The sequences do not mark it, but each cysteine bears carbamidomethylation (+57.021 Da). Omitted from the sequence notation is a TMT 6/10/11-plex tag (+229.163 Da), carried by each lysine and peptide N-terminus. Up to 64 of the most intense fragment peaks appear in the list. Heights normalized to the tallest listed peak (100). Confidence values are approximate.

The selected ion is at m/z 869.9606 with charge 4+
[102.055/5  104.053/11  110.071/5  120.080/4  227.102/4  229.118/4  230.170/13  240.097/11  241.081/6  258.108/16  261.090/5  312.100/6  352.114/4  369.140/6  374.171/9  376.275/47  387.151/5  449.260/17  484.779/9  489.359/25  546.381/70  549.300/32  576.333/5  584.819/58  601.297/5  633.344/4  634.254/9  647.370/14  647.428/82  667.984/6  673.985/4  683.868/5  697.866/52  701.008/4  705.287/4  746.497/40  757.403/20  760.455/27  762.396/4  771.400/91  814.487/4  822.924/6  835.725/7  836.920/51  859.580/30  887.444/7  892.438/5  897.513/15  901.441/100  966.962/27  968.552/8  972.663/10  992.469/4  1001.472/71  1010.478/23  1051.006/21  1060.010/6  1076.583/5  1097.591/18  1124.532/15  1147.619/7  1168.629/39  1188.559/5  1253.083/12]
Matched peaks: y1 at 376.275, y2 at 489.359, y3 at 546.381, y4 at 647.428, y5 at 746.497, y6 at 859.580, y7 at 972.663, b3 at 576.333, b4 at 647.370, b5 at 760.455, b6 at 897.513, b6(2+) at 449.260, b7 at 968.552, b7(2+) at 484.779, b8 at 1097.591, b8(2+) at 549.300, b9 at 1168.629, b9(2+) at 584.819, b10(2+) at 633.344, b11(2+) at 697.866, b12(2+) at 771.400, b13(2+) at 836.920, b14(2+) at 901.441, b15(2+) at 966.962, b16(2+) at 1010.478, b17(2+) at 1060.010, b18(2+) at 1124.532, b19(2+) at 1188.559, b20(2+) at 1253.083, b12-H2O(2+) at 762.396, b14-H2O(2+) at 892.438, b16-H2O(2+) at 1001.472, b17-H2O(2+) at 1051.006, int. PE at 227.102, int. VE at 229.118, int. EQ-H2O at 240.097, int. EQ at 258.108, int. ME at 261.090, int. EQE-H2O at 369.140, int. PEF at 374.171, int. EQE at 387.151, int. PEFME at 634.254, Imm-E at 102.055, Imm-M at 104.053, Imm-H at 110.071, Imm-F at 120.080, whole tag at 230.170
What it could be:
* QFAAIHAEAPEFMEMSVEQEILVTGIK, 98%
Molecular formula: C151[13C]8H252N34[15N]2O46S2 | Mass error: -0.1 ppm | Share of listed intensity explained: 92% | Bonds covered: 24 of 26 | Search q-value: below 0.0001 | Residues the ladder does not order: Q1-A3

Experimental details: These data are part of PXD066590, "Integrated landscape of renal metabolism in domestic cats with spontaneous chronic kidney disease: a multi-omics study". Organism of origin: Felis catus. Experimental condition: material: kidney medulla. Cleaved with trypsin. Instrument for these spectra: Orbitrap Fusion Lumos.